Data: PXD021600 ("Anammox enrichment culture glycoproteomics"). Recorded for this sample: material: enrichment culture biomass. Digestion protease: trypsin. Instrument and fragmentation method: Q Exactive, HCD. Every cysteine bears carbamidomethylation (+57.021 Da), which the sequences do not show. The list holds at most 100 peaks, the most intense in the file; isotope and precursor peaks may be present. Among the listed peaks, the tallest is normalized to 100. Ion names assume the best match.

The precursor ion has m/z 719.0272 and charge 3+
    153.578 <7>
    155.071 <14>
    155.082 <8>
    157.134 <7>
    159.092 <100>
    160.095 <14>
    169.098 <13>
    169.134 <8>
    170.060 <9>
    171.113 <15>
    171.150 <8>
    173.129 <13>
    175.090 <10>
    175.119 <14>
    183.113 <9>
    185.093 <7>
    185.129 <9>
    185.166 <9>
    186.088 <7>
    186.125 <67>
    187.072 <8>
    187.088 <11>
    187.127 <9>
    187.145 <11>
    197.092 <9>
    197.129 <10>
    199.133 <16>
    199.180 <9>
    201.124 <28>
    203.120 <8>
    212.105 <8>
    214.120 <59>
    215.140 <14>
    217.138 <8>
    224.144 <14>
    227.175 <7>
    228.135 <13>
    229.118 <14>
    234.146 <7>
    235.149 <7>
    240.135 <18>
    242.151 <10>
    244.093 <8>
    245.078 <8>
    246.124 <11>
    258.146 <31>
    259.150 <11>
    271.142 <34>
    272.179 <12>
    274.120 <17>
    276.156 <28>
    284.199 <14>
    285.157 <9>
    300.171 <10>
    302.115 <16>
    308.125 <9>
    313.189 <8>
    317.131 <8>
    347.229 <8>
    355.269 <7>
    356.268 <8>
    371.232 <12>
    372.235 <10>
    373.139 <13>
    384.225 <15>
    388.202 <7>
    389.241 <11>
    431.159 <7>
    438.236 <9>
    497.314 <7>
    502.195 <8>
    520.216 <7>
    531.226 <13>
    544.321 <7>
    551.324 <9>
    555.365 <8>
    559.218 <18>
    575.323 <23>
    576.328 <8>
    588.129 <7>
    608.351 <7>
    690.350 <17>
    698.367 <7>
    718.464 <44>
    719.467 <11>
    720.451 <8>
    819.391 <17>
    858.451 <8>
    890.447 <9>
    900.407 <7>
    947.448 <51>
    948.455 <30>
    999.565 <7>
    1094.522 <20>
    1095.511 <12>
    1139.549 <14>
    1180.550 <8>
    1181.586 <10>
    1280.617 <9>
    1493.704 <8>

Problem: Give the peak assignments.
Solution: y2 (276.156) | y3 (389.241) | y4 (575.323) | y5 (690.350) | y6 (819.391) | y8 (947.448) | y9 (1094.522) | y10 (1280.617) | b2 (214.120) | b3 (271.142) | b4 (384.225) | b5 (497.314) | y2-H2O (258.146) | y3-H2O (371.232) | b2-NH3 (197.092) | b6-NH3 (551.324) | b7-NH3 (608.351) | b9-NH3 (858.451) | a2 (186.125) | internal LA-CO (157.134) | internal GI (171.113) | internal LA (185.129) | internal IL-CO (199.180) | internal IL (227.175) | internal LAG (242.151) | internal ED (245.078) | internal SW-CO (246.124) | internal WI-CO (272.179) | internal SW (274.120) | internal GIL (284.199) | internal WI (300.171) | internal DW (302.115) | internal GYS (308.125) | internal GAED (373.139) | internal EDW (431.159) | internal AEDW (502.195) | imm(W) (159.092) | imm(W) isotope (160.095) | a2 isotope (187.127) | y2-H2O isotope (259.150) | y4 isotope (576.328) | y8 isotope (948.455)

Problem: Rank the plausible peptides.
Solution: NVGILAGYSWFGAEDWIEK
ID confidence: 0.99